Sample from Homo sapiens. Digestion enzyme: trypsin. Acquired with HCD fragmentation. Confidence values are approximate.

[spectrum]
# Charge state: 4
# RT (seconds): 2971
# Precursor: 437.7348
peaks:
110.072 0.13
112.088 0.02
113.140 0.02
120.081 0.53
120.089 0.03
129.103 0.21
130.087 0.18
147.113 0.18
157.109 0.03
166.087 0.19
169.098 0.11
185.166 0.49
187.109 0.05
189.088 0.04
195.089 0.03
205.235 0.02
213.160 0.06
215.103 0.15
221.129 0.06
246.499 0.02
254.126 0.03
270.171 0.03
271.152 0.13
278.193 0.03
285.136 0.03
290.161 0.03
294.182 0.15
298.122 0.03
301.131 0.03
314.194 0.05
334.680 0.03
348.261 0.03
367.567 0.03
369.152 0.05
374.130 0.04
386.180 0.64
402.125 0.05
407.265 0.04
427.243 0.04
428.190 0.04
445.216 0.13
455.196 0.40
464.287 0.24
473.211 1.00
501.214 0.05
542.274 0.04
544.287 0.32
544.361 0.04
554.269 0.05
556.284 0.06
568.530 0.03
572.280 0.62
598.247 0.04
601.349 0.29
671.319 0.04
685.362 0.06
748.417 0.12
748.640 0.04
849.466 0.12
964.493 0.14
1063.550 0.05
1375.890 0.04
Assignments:
110.072,imm. H
112.088,imm. R-NH3
120.081,imm. F
129.103,y1-H2O+
130.087,y1-NH3+
147.113,y1+
169.098,internal-SV-H2O
185.166,internal-VI-CO
187.109,internal-SV
195.089,internal-HG
213.160,internal-VI
215.103,internal-VD
254.126,b2-NH3+
271.152,b2+
285.136,internal-FH
294.182,y2+
369.152,b3-NH3+
386.180,b3+
407.265,y3+
445.216,a4+
455.196,b4-H2O+
464.287,y4+
473.211,b4+
501.214,internal-DTFH
544.287,a5+
554.269,b5-H2O+
572.280,b5+
601.349,y5+
685.362,b6+
748.417,y6+
849.466,y7+
964.493,y8+
1063.550,y9+
Possible identities:
1. RNDSVIVDTFHGLFK [near certain]
Mods: none
Molecular formula: C79H122N22O23
Theoretical neutral mass: 1746.9053 Da
Error: +2.7 ppm
Intensity explained: 85%
Precursor neutral mass: 1746.910 Da
Order not fixed by the main ion series: R1-N2